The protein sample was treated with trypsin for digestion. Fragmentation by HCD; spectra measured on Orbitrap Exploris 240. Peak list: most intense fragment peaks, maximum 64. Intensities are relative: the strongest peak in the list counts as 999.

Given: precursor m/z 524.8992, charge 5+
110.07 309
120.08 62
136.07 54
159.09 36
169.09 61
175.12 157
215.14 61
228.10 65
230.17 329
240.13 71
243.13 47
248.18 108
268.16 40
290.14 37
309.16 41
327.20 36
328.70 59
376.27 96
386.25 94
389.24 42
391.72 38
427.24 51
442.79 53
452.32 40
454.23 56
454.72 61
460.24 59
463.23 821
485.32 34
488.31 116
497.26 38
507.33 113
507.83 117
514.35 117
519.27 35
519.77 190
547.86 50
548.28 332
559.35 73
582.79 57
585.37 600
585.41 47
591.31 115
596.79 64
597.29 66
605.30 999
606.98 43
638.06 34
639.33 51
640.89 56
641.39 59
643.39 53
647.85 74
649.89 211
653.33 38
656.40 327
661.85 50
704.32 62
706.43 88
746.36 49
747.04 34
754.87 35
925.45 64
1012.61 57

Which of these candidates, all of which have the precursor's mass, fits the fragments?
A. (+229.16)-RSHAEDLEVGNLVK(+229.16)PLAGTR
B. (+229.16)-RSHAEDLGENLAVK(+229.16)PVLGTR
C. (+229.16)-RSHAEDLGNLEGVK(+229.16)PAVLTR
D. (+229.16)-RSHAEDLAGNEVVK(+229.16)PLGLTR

It's C: (+229.16)-RSHAEDLGNLEGVK(+229.16)PAVLTR. How many b and y ions match? 5 for A, 7 for B, 18 for C and 11 for D.

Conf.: 0.99
Ions assigned:
H immonium	110.07
int PA	169.09
y1	175.12
int LT	215.14
whole tag	230.17
int LE	243.13
int PAV	268.16
b6+++	309.16
y6++	328.70
y3	389.24
b6-H2O++	454.23
b6-NH3++	454.72
b6++	463.23
y4	488.31
y7++	507.33
y7++ iso1	507.83
int GVK(+229.16)	514.35
b7++	519.77
b8++	548.28
y5	559.35
y9++	585.37
b9-NH3++	596.79
b9-NH3++ iso1	597.29
b9++	605.30
y10-H2O++	640.89
y10-H2O++ iso1	641.39
int EGVK(+229.16)	643.39
y10++	649.89
b10-NH3++	653.33
y6	656.40
b10++	661.85
y11++	706.43
b12-NH3++	746.36
b12++	754.87
b6	925.45